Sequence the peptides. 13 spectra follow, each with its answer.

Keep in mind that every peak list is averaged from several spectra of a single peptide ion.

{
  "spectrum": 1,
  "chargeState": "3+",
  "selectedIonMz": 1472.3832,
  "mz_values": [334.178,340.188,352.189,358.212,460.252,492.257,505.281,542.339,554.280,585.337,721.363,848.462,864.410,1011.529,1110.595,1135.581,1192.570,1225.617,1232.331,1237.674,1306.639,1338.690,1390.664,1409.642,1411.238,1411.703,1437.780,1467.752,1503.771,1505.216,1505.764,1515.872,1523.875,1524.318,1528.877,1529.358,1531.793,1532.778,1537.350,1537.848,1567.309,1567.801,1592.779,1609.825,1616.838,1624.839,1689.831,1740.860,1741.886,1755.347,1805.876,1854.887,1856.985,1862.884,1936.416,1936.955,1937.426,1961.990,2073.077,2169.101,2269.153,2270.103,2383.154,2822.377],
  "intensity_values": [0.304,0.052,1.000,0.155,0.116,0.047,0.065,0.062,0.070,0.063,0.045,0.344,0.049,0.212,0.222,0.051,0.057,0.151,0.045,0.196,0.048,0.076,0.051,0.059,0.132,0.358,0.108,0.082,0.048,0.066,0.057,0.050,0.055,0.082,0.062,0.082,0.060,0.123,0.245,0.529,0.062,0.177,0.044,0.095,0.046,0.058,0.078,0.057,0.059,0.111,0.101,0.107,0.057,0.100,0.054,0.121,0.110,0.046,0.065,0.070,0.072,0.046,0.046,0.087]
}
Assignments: 340.188 (internal PIE), 358.212 (internal PIF), 460.252 (y4), 505.281 (internal PIFF), 542.339 (b5), 554.280 (internal PIEVD), 721.363 (internal PIFFN[Deamidated]T), 848.462 (y7), 1011.529 (y8), 1110.595 (y9), 1135.581 (y20^2+), 1225.617 (y10), 1338.690 (y11), 1390.664 (b13-H2O), 1437.780 (y12), 1532.778 (y28^2+), 1592.779 (b15), 1609.825 (y14), 1689.831 (b16), 1740.860 (y15), 1741.886 (y15 13C), 1854.887 (y34-H2O^2+), 1937.426 (y35^2+), 2270.103 (y20)
Ranked matches:
- IAPIFFN[Deamidated]TMEDAGALPIEVDVSN[Deamidated]LN[Deamidated]MGDVIDVYPYKGEVR, probability 90%
Modifications: deamidation on N7, deamidation on N23 and deamidation on N25
Intensity explained: 33%
Organism: Escherichia coli

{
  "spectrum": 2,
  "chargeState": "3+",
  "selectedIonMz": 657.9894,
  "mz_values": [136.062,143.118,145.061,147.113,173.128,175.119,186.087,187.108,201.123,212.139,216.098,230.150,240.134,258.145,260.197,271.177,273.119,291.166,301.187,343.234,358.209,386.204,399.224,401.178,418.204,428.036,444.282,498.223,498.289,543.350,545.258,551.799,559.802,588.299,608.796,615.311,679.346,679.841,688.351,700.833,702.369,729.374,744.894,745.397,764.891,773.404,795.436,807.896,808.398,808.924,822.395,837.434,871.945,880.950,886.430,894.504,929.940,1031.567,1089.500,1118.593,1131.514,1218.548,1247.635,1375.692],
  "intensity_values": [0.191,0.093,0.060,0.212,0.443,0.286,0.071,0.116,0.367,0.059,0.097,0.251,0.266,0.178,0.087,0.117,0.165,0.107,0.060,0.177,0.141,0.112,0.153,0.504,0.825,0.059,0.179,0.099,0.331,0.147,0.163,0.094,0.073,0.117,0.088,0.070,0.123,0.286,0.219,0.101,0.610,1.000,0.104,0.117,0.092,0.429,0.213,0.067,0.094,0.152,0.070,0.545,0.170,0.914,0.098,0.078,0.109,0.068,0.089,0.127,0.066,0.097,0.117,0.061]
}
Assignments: 145.061 (internal SG), 147.113 (y1), 173.128 (a2), 186.087 (internal GAG), 201.123 (b2), 216.098 (internal SGA), 230.150 (a3), 240.134 (b3-H2O), 258.145 (b3), 273.119 (internal SGAG), 343.234 (y3-H3PO4), 358.209 (a5), 386.204 (b5), 444.282 (y4-H3PO4), 543.350 (y5-H3PO4), 559.802 (y10-H3PO4^2+), 688.351 (y12-H3PO4^2+), 744.894 (y13-H3PO4^2+), 745.397 (y13-H3PO4^2+ 13C), 773.404 (y14-H3PO4^2+), 795.436 (y7-H3PO4), 808.924 (y15-H3PO4^2+), 822.395 (y14^2+), 837.434 (y16-H3PO4^2+), 880.950 (y17-H3PO4^2+), 886.430 (y16^2+), 894.504 (y8-H3PO4), 929.940 (y17^2+), 1031.567 (y9-H3PO4), 1118.593 (y10-H3PO4), 1247.635 (y11-H3PO4), 1375.692 (y12-H3PO4)
Ranked matches:
- ISGAGIQESHVHDVTIT[Phospho]K, probability 95%
Modifications: phosphorylation on T17
Intensity explained: 50%
Organism: Escherichia coli

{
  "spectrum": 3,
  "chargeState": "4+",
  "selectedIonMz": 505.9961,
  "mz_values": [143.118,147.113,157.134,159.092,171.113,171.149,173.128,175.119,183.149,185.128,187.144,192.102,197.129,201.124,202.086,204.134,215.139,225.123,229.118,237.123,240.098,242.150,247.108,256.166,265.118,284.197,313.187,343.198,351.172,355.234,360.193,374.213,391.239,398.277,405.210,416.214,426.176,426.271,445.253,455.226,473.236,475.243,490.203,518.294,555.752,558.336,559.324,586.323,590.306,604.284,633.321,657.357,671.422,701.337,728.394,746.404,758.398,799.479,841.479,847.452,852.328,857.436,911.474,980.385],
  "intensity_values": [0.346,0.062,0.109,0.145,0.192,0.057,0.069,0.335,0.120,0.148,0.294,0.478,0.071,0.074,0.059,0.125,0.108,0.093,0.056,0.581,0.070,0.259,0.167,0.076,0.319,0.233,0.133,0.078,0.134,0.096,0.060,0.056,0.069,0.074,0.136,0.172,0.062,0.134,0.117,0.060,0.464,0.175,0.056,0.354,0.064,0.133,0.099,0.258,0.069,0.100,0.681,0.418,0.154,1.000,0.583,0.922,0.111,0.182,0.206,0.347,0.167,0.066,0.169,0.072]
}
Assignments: 175.119 (y1), 225.123 (b2-NH3), 242.150 (b2), 351.172 (y5^2+), 475.243 (y3), 555.752 (b9^2+), 604.284 (y4), 701.337 (y5), 911.474 (y7)
Ranked matches:
- IQQN[Deamidated]SSHWQPLPEYHR, probability 90%
Modifications: deamidation on N4
Intensity explained: 18%
Organism: Escherichia coli

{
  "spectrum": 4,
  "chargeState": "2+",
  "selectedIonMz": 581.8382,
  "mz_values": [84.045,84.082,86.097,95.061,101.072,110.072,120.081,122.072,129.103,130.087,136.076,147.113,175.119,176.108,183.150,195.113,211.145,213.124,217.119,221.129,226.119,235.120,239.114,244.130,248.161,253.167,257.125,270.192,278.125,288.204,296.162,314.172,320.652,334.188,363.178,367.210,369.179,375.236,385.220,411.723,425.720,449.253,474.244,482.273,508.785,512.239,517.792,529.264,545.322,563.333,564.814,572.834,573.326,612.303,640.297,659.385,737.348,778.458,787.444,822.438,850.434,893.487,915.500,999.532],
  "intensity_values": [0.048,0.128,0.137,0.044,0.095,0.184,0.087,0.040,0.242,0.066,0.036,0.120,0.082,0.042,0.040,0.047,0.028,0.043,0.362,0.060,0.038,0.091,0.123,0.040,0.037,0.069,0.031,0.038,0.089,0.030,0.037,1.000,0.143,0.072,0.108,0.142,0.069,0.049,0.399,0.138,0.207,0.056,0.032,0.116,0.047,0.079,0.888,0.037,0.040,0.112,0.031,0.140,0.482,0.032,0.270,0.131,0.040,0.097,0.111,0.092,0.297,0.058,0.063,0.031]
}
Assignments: 84.082 (immonium K-NH3), 86.097 (immonium L/I), 120.081 (immonium F), 129.103 (y1-H2O), 130.087 (y1-NH3), 147.113 (y1), 253.167 (b2-NH3), 270.192 (b2), 367.210 (b3-H2O), 385.220 (b3), 508.785 (b9^2+), 572.834 (precursor-H2O^2+), 573.326 (precursor-NH3^2+), 778.458 (y7), 893.487 (y8), 999.532 (b9-NH3)
Ranked matches:
- IRDFRGLSAK, probability 90%
Modifications: none
Intensity explained: 28%
Organism: Escherichia coli

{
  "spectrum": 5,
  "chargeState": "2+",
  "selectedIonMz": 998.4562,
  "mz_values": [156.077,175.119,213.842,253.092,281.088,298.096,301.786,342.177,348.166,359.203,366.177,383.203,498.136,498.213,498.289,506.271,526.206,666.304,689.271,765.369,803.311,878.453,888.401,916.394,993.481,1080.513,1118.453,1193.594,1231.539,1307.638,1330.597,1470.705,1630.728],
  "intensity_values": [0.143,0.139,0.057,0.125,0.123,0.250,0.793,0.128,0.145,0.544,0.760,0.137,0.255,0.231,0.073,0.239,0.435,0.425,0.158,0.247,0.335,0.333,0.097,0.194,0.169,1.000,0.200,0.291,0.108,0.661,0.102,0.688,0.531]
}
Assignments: 175.119 (y1), 253.092 (internal DH), 298.096 (internal HC[Carbamidomethyl]), 342.177 (y3-NH3), 348.166 (b3-H2O), 359.203 (y3), 366.177 (b3), 498.213 (a4), 506.271 (y4), 526.206 (b4), 666.304 (y5), 689.271 (b5), 765.369 (y6), 803.311 (b6), 878.453 (y7), 888.401 (a7), 916.394 (b7), 993.481 (y8), 1080.513 (y9), 1118.453 (b9), 1193.594 (y10), 1231.539 (b10), 1307.638 (y11), 1330.597 (b11), 1470.705 (y12), 1630.728 (y13)
Ranked matches:
- IDHC[Carbamidomethyl]YNISDIVC[Carbamidomethyl]FPSR, probability 99%
Modifications: carbamidomethylation on C4 and carbamidomethylation on C12
Intensity explained: 84%
Organism: Escherichia coli

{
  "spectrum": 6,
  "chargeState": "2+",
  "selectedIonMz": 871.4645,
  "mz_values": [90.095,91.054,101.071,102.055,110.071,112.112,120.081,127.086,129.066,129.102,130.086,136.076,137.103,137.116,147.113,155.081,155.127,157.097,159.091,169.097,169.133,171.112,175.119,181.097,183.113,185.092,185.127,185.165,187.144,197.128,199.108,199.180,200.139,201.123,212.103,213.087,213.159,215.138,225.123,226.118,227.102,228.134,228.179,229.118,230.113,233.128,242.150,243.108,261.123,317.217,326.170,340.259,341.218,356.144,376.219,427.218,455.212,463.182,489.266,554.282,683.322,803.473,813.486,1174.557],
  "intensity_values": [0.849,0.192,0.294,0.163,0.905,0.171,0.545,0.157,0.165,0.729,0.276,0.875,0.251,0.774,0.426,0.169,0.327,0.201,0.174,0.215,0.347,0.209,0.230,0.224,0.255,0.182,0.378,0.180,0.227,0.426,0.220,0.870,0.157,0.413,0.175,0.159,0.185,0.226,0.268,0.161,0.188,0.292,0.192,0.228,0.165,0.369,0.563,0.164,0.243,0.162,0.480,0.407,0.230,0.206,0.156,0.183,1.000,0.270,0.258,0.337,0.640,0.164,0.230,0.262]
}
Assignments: 129.102 (y1-H2O), 130.086 (y1-NH3), 147.113 (y1), 199.180 (a2), 317.217 (y3), 340.259 (b3), 489.266 (y5), 1174.557 (y12)
Ranked matches:
- ILLIN[Deamidated]PTDSDAVGN[Deamidated]AVK, probability 90%
Modifications: deamidation on N5 and deamidation on N14
Intensity explained: 16%
Organism: Escherichia coli

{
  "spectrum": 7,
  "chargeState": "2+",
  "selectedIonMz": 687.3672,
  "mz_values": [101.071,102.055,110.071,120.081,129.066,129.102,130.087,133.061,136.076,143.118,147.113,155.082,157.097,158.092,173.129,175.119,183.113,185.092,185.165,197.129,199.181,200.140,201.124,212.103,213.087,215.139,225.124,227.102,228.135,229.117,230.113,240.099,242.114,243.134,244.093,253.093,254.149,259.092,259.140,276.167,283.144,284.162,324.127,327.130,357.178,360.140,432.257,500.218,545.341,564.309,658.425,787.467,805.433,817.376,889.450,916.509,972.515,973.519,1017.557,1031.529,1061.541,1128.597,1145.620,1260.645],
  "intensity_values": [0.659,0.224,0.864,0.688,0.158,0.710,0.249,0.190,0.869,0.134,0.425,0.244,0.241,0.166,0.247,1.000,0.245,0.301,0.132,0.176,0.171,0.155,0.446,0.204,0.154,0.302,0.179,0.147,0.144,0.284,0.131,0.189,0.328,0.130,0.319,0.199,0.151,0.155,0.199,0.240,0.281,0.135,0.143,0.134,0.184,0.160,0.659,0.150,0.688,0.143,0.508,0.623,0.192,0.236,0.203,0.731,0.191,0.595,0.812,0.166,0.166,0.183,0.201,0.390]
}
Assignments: 101.071 (immonium Q), 102.055 (immonium E), 158.092 (y1-NH3), 175.119 (y1), 201.124 (a2), 229.117 (b2), 259.140 (y2-NH3), 276.167 (y2), 357.178 (b3), 360.140 (internal TEE), 432.257 (y4), 545.341 (y5), 564.309 (y10-H2O^2+), 658.425 (y6), 787.467 (y7), 916.509 (y8), 1017.557 (y9), 1128.597 (y10-NH3), 1145.620 (y10), 1260.645 (y11)
Ranked matches:
- IDQTEEILGVTR, probability 99%
Modifications: none
Intensity explained: 42%
Organism: Escherichia coli

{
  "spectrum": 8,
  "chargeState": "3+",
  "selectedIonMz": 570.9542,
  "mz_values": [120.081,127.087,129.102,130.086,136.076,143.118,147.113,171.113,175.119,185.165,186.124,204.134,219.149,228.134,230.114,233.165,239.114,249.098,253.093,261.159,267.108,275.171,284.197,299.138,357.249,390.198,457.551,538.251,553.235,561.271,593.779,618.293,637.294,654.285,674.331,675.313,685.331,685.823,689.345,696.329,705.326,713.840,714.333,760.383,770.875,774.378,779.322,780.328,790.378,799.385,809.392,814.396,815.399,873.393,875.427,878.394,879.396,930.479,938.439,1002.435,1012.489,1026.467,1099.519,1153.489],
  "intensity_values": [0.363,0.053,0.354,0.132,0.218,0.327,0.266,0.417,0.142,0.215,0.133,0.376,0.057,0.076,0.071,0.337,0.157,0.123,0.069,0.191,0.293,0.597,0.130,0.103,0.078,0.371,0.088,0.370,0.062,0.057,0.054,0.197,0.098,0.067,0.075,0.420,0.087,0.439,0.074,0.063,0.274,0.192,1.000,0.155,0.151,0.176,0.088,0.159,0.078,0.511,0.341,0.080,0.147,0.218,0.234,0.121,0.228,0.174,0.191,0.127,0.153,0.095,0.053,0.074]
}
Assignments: 129.102 (y1-H2O), 130.086 (y1-NH3), 143.118 (a2), 147.113 (y1), 171.113 (b2), 186.124 (y2-H2O), 204.134 (y2), 228.134 (internal GIG), 239.114 (internal HT), 275.171 (y3), 284.197 (b3), 390.198 (y4), 593.779 (y12^2+), 618.293 (y6), 637.294 (y13^2+), 675.313 (y7), 685.823 (y14^2+), 705.326 (y15-H2O^2+), 714.333 (y15^2+), 770.875 (y16^2+), 774.378 (y8), 790.378 (y17-H2O^2+), 799.385 (y17^2+), 875.427 (y9), 1012.489 (y10), 1099.519 (y11)
Ranked matches:
- IGIGPSSSHTVGPMN[Deamidated]AGK, probability 99%
Modifications: deamidation on N15
Intensity explained: 56%
Organism: Escherichia coli

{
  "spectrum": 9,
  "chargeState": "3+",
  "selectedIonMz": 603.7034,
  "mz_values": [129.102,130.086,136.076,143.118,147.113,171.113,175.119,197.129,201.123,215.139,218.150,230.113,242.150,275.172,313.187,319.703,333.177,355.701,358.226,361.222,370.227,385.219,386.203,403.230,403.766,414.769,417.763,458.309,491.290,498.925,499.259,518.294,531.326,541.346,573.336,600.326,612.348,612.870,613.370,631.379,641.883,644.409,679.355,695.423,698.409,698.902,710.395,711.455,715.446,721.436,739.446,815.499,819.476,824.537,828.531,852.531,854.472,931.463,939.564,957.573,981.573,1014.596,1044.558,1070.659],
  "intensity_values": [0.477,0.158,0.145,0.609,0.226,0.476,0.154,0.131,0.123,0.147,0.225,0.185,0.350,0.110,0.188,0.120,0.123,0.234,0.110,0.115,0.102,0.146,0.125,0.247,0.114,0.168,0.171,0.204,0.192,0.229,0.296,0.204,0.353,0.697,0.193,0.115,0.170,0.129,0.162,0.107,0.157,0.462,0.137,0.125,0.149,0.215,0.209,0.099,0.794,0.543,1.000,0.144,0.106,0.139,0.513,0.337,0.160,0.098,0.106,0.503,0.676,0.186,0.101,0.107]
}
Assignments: 129.102 (y1-H2O), 130.086 (y1-NH3), 147.113 (y1), 197.129 (internal TI-H2O), 201.123 (y2-NH3), 215.139 (internal TI), 218.150 (y2), 275.172 (y3), 319.703 (b6^2+), 358.226 (y7^2+), 361.222 (b7-H2O^2+), 370.227 (b7^2+), 385.219 (y4-H2O), 386.203 (y4-NH3), 403.230 (y4), 414.769 (y8^2+), 417.763 (b8-H2O^2+), 491.290 (b9^2+), 531.326 (y5), 541.346 (b5), 631.379 (b12-NH3^2+), 644.409 (y6), 695.423 (b13-NH3^2+), 711.455 (a7), 715.446 (y7), 721.436 (b7-H2O), 739.446 (b7), 824.537 (a8), 828.531 (y8), 852.531 (b8), 939.564 (y9-H2O), 957.573 (y9), 981.573 (b9), 1070.659 (y10)
Ranked matches:
- IRASLPTIELALKQGAK, probability 99%
Modifications: none
Intensity explained: 62%
Organism: Escherichia coli

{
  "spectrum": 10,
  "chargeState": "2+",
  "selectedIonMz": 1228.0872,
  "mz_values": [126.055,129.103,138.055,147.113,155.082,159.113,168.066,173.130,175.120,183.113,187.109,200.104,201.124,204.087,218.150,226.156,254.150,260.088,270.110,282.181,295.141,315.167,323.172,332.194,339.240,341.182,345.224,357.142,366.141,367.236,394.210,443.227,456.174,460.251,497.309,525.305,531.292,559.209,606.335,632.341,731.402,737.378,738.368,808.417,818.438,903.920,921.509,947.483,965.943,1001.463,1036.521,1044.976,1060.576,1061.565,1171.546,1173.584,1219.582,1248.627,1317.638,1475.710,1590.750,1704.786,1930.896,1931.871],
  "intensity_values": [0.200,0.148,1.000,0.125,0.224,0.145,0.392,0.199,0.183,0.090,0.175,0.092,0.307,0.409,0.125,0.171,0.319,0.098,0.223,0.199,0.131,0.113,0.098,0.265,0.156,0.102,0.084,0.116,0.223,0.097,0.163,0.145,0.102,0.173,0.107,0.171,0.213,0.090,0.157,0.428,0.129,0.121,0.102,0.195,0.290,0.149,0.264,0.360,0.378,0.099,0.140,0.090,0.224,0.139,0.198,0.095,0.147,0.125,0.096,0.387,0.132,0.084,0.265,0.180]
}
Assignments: 175.120 (y1), 254.150 (internal PGV), 315.167 (internal GVSA), 339.240 (a4), 341.182 (internal PGVS), 345.224 (y3), 367.236 (b4), 456.174 (internal PENN[Deamidated]), 497.309 (a6), 525.305 (b6), 606.335 (y5), 737.378 (y6), 738.368 (y14^2+), 808.417 (y7), 921.509 (y8), 965.943 (y18^2+), 1001.463 (y19^2+), 1036.521 (y9), 1044.976 (y20^2+), 1171.546 (y23^2+), 1173.584 (y10), 1219.582 (precursor-NH3^2+), 1317.638 (y12), 1475.710 (y14), 1590.750 (y15), 1704.786 (y16), 1930.896 (y18), 1931.871 (y18 13C)
Ranked matches:
- IPGVSAPENN[Deamidated]GTGSHDLAMNFGIR, probability 99%
Modifications: deamidation on N10
Intensity explained: 37%
Organism: Escherichia coli

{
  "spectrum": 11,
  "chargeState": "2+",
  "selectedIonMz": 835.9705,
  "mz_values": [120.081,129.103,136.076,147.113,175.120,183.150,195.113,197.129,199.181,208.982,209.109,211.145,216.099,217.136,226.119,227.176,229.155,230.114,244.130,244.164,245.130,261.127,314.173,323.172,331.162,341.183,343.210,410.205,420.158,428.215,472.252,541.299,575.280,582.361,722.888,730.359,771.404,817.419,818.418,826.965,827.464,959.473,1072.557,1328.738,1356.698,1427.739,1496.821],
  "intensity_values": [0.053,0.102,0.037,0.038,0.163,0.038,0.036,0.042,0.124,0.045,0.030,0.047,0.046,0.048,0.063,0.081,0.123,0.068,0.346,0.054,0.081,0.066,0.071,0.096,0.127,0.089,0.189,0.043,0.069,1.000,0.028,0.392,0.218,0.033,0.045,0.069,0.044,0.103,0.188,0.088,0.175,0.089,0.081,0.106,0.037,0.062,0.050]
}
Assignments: 120.081 (immonium F), 175.120 (y1), 199.181 (a2), 227.176 (b2), 343.210 (y3), 472.252 (y4), 582.361 (b6), 722.888 (y13^2+), 826.965 (precursor-H2O^2+), 827.464 (precursor-NH3^2+), 959.473 (y8-NH3), 1072.557 (y9-NH3), 1328.738 (b12), 1356.698 (y12-NH3), 1427.739 (y13-NH3), 1496.821 (b14)
Ranked matches:
- IIAGNIINFSREPAR, probability 90%
Modifications: none
Intensity explained: 27%

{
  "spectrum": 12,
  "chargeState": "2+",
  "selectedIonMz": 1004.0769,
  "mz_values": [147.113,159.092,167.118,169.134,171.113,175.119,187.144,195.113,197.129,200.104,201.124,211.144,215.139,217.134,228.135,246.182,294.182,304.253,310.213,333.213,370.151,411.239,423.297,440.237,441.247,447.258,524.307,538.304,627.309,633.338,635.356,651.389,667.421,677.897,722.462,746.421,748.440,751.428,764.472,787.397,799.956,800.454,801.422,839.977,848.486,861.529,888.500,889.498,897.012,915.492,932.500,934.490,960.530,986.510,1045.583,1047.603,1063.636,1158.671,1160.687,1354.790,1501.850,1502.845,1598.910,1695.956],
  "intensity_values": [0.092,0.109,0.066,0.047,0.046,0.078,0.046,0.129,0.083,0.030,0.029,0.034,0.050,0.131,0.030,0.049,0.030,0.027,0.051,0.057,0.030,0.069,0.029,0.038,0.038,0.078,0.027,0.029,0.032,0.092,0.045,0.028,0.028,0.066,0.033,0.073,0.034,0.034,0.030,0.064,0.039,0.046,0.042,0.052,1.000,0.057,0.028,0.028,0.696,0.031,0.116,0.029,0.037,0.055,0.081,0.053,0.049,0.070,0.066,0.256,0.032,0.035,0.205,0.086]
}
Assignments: 147.113 (y1), 159.092 (immonium W), 167.118 (internal PP-CO), 187.144 (a2), 195.113 (internal PP), 197.129 (b2-H2O), 215.139 (b2), 246.182 (y2), 294.182 (b3-H2O), 310.213 (internal PVL), 333.213 (y3), 423.297 (internal PVLL), 441.247 (internal PFPV), 447.258 (y4), 538.304 (internal PPFPV), 633.338 (y5), 635.356 (b6-H2O), 651.389 (internal PPFPVL), 667.421 (internal PFPVLL), 677.897 (y11^2+), 722.462 (internal PVLLWL), 746.421 (y6), 751.428 (y12^2+), 799.956 (y13^2+), 800.454 (y13^2+ 13C), 839.977 (y14-NH3^2+), 848.486 (y14^2+), 888.500 (y15-NH3^2+), 897.012 (y15^2+), 932.500 (y7), 1045.583 (y8), 1158.671 (y9), 1354.790 (y11), 1501.850 (y12), 1502.845 (y12 13C), 1598.910 (y13), 1695.956 (y14)
Ranked matches:
- ITPPPFPVLLWLWNSVK, probability 99%
Modifications: none
Intensity explained: 77%
Organism: Escherichia coli

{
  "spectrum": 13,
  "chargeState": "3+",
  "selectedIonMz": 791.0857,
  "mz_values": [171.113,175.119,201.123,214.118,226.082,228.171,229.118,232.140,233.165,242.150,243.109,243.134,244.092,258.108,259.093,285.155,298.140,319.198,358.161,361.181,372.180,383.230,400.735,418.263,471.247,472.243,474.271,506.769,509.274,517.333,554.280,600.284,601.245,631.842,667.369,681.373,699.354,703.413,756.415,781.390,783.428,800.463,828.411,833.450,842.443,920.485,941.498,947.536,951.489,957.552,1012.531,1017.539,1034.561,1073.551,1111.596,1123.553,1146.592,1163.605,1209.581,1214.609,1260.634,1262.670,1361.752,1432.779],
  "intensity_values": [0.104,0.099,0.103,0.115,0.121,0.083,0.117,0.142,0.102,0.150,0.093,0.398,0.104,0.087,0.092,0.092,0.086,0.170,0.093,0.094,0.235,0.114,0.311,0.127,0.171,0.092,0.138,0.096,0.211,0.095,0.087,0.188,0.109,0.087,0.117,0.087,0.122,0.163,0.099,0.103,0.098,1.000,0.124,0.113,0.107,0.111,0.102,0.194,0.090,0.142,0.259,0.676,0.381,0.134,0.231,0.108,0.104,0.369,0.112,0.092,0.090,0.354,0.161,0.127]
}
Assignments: 201.123 (y2-NH3), 243.134 (b2), 319.198 (y3), 358.161 (internal EEV), 372.180 (b3), 418.263 (y4), 471.247 (b4), 472.243 (b4 13C), 509.274 (y10^2+), 517.333 (y5), 600.284 (internal PSGMQV), 667.369 (b6-H2O), 833.450 (y8), 920.485 (y9), 1017.539 (y10), 1146.592 (y11)
Ranked matches:
- IEEVLTLALQN[Deamidated]EPSGMQVVTAK, probability 85%
Modifications: deamidation on N11
Intensity explained: 29%
Organism: Escherichia coli

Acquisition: This one is from Escherichia coli. These are HCD spectra.